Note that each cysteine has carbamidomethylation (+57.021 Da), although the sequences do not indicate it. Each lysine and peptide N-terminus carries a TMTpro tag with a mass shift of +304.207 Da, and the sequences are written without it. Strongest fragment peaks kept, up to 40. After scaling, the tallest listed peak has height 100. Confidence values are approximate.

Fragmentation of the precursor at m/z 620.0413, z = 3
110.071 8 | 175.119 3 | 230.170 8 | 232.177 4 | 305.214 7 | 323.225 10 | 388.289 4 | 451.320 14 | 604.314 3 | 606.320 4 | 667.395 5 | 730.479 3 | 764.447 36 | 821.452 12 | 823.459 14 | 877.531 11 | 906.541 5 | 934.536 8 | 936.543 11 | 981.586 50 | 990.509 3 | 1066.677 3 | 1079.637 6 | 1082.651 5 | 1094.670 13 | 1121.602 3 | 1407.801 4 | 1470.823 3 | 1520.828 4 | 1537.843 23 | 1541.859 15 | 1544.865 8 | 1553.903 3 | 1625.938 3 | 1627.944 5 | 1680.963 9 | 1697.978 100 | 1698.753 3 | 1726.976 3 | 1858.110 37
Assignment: KEDIPSEK
Posterior probability: 99%
Modified residues: only the fixed ones
Chemical formula: C64[13C]21H143N13[15N]6O25
Precursor mass error: -0.5 ppm
Matched intensity: 39%
Bond coverage: 5 of 7
From protein: Astrocytic phosphoprotein PEA-15 (Pea15, Q5U318)
Taxon: Rattus norvegicus
Precursor neutral mass: 1857.102 Da
Termini: one end was not made by the enzyme
Residues the ladder does not order: E2-D3, S6-E7
Annotated peaks:
110.071 8 = unassigned | 175.119 3 = unassigned | 230.170 8 = unassigned | 232.177 4 = unassigned | 305.214 7 = cleaved tag | 323.225 10 = unassigned | 388.289 4 = unassigned | 451.320 14 = y1 | 604.314 3 = unassigned | 606.320 4 = unassigned | 667.395 5 = y3 | 730.479 3 = unassigned | 764.447 36 = y4 | 821.452 12 = unassigned | 823.459 14 = unassigned | 877.531 11 = y5 | 906.541 5 = unassigned | 934.536 8 = unassigned | 936.543 11 = unassigned | 981.586 50 = b3 | 990.509 3 = unassigned | 1066.677 3 = a4 | 1079.637 6 = unassigned | 1082.651 5 = unassigned | 1094.670 13 = b4 | 1121.602 3 = y7 | 1407.801 4 = b7 | 1470.823 3 = unassigned | 1520.828 4 = unassigned | 1537.843 23 = unassigned | 1541.859 15 = unassigned | 1544.865 8 = unassigned | 1553.903 3 = unassigned | 1625.938 3 = unassigned | 1627.944 5 = unassigned | 1680.963 9 = unassigned | 1697.978 100 = unassigned | 1698.753 3 = unassigned | 1726.976 3 = unassigned | 1858.110 37 = parent

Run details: The sample was obtained from Rattus norvegicus. Recorded for this sample: material: hippocampus; time: aged (70 weeks old at start); tmt mix: ethanol gavage and water gavage rats; fraction: 1. Enzyme used for proteolysis: trypsin. The data come from Q Exactive HF.